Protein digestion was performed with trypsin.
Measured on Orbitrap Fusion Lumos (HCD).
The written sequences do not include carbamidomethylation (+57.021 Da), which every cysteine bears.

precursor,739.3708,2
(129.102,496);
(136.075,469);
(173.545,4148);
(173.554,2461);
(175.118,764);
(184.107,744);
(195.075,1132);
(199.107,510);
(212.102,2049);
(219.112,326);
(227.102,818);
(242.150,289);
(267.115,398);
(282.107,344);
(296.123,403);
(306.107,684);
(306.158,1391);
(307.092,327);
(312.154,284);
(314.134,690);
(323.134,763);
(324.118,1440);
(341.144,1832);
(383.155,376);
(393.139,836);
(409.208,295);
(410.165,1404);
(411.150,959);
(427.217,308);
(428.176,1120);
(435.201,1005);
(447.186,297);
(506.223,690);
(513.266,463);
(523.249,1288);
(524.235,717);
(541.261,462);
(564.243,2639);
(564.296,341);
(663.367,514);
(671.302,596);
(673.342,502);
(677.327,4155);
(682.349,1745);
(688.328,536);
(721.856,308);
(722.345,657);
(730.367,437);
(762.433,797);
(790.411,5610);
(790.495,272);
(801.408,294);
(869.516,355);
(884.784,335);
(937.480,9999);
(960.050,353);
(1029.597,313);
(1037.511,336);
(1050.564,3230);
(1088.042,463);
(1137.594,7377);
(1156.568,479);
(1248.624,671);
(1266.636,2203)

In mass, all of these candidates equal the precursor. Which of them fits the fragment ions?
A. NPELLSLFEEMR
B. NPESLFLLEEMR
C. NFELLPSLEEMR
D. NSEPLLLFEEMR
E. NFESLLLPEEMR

B

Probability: 99%
What each peak is:
y_7	937.48
y_9	1137.59
y_6	790.41
y_5	677.33
y_8	1050.56
y_4	564.24
y_10	1266.64
b_2	212.10
b_3	341.14
y_11++	682.35
b_3-NH3	324.12
b_4-H2O	410.17
y_2	306.16
b_5-H2O	523.25
b_2-NH3	195.08
b_4	428.18
y_3	435.20
b_4-NH3	411.15
internal PE	227.10
y_1	175.12
b_3-H2O	323.13
a_2	184.11
b_5-NH3	524.24
internal PES	314.13
y_10-H2O	1248.62
b_6-NH3	671.30
b_6	688.33
internal PE-CO	199.11
y_11-H2O++	673.34
a_5	513.27
b_5	541.26
parent-H2O++	730.37
internal PES-H2O	296.12
internal PESL	427.22
b_7	801.41